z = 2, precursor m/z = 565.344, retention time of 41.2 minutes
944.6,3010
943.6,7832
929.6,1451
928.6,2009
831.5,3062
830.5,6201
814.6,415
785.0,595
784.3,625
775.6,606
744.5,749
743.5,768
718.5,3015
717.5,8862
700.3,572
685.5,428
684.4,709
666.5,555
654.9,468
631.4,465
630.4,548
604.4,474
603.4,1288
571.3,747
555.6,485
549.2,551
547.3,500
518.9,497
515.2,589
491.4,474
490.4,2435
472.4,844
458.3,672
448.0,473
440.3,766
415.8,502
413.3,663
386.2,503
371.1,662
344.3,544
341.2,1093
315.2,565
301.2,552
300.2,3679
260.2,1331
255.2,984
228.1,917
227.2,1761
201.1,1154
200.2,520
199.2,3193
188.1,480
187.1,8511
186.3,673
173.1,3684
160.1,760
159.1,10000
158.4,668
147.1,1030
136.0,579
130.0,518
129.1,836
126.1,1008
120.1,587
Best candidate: SVLINITEIK
Probability correct: 99%
PTMs: none
Explained intensity: 64%
Bonds covered: 7 of 9
From protein: Small ribosomal subunit protein uS3 (rpsC, B8I7Y5)
Protein positions: 98-107
Stretches of unproven order: S1-V2, T7-E8
Peak identities:
944.6,3010 y8 isotope
943.6,7832 y8
929.6,1451 unknown
928.6,2009 unknown
831.5,3062 y7 isotope
830.5,6201 y7
814.6,415 unknown
785.0,595 unknown
784.3,625 unknown
775.6,606 unknown
744.5,749 unknown
743.5,768 unknown
718.5,3015 y6 isotope
717.5,8862 y6
700.3,572 y6-NH3
685.5,428 unknown
684.4,709 unknown
666.5,555 unknown
654.9,468 unknown
631.4,465 unknown
630.4,548 unknown
604.4,474 y5 isotope
603.4,1288 y5
571.3,747 unknown
555.6,485 unknown
549.2,551 unknown
547.3,500 unknown
518.9,497 unknown
515.2,589 unknown
491.4,474 y4 isotope
490.4,2435 y4
472.4,844 y8^2 or y4-H2O
458.3,672 unknown
448.0,473 unknown
440.3,766 unknown
415.8,502 y7^2
413.3,663 b4
386.2,503 unknown
371.1,662 unknown
344.3,544 unknown
341.2,1093 unknown
315.2,565 unknown
301.2,552 unknown
300.2,3679 b3
260.2,1331 y2
255.2,984 unknown
228.1,917 unknown
227.2,1761 unknown
201.1,1154 unknown
200.2,520 unknown
199.2,3193 unknown
188.1,480 unknown
187.1,8511 b2
186.3,673 unknown
173.1,3684 unknown
160.1,760 unknown
159.1,10000 a2
158.4,668 unknown
147.1,1030 y1
136.0,579 unknown
130.0,518 unknown
129.1,836 y1-H2O
126.1,1008 unknown
120.1,587 unknown

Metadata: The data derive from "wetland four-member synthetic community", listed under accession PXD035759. Experimental condition: organism: Ruminiclostridium cellulolyticum + Desulfovibrio vulgaris + Methanospirillum hungatei + Methanosaeta concilii; strain: H10 + Hildenborough + JF-1 + GP6; material: cells (quad-culture cell pellet); medium: modified VM medium with 10 g/L cellulose. The proteins had been digested by trypsin. The instrument in this experiment was LTQ Orbitrap Elite; ions were fragmented by HCD. Fragment m/z values are accurate only to about 0.5.